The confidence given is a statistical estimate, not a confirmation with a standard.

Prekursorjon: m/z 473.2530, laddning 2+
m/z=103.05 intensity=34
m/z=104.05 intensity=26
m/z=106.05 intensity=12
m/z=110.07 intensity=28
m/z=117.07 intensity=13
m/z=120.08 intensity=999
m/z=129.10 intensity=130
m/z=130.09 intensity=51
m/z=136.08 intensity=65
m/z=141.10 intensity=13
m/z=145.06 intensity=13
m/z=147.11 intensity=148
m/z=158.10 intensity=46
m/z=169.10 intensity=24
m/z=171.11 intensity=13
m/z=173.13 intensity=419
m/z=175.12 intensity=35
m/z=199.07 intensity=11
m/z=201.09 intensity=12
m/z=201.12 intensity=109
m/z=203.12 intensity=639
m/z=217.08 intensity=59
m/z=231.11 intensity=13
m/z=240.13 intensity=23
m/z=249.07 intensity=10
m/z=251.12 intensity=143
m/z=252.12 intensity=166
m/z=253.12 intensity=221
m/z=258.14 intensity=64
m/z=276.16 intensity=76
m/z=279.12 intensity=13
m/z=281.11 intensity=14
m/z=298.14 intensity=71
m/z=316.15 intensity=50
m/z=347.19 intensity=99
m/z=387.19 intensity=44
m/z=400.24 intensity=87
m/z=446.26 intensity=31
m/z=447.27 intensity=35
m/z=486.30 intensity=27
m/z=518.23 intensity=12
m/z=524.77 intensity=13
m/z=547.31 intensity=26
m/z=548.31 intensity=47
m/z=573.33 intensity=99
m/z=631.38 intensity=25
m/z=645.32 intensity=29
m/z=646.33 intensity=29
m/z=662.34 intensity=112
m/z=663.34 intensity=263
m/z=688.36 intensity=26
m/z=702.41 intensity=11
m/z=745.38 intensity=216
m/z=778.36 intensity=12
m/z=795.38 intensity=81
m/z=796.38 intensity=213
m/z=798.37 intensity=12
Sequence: SLGDSPTLR, 0.98
Modifications: none | Molecular formula: C39H68N12O15 | Precursor error: -1.3 ppm | Share of listed intensity explained: 19% | Bond coverage: 5 of 8 | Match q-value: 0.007 | From protein: Semaphorin-6A (Sema6a, O35464) | Protein positions: 200-208 | Precursor neutral mass: 944.491 Da | Order taken from the database: S1-L2, P6-L8
Assignments:
173.13 a2
745.38 y7
201.12 b2
573.33 y5
258.14 b3
175.12 y1
486.30 y4
688.36 y6
240.13 b3-H2O

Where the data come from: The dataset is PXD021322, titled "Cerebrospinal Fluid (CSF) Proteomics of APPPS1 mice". The sample was sourced from Mus musculus. 5 µL CSF denatured in urea/thiourea, reduced with DTT, alkylated with IAA, digested with LysC and trypsin, desalted on C18 StageTips; label-free 270 min nanoLC on 50 cm PepMap C18, Q Exactive top-10 DDA, two technical replicates. Sample details: material: cerebrospinal fluid; time: adult. Peptides were produced with trypsin as the protease. Tandem mass spectra were obtained on Q Exactive by means of HCD fragmentation.